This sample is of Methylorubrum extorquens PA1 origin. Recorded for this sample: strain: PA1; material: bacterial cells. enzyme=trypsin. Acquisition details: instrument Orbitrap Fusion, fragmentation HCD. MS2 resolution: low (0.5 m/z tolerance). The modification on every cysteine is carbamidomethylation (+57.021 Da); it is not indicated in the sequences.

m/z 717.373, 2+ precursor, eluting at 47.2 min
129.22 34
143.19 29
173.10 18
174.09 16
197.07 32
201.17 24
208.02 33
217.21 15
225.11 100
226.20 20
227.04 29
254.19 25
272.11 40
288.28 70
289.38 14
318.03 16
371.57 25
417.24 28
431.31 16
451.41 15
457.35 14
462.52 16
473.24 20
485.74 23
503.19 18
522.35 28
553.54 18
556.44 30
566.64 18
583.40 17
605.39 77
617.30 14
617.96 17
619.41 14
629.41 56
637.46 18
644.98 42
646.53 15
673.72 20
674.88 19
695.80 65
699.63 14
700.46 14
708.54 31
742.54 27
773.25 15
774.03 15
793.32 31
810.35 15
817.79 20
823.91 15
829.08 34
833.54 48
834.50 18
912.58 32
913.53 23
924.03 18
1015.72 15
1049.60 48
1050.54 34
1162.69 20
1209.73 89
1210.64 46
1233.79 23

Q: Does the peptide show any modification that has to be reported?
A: The answer is no.

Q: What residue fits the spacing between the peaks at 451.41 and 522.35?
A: The residue matching the gap of 70.94 is alanine (A), residue mass 71.04.

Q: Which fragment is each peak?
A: 288.28 y2; 629.41 y5; 742.54 y6; 912.58 y8; 1209.73 y11; 605.39 y11(2+); 225.11 b2; 451.41 b4; 522.35 b5; 197.07 a2; 708.54 prec-H2O(2+); 913.53 y8 M+1; 1210.64 y11 M+1

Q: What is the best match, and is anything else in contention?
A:
- SHPEAGLLPEDLR - 99%

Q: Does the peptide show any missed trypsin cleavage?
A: Zero.

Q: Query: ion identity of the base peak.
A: It is b2 at m/z 225.11: the first 2 residues (SH), charge 1+.

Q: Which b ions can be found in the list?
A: b2, b4 and b5.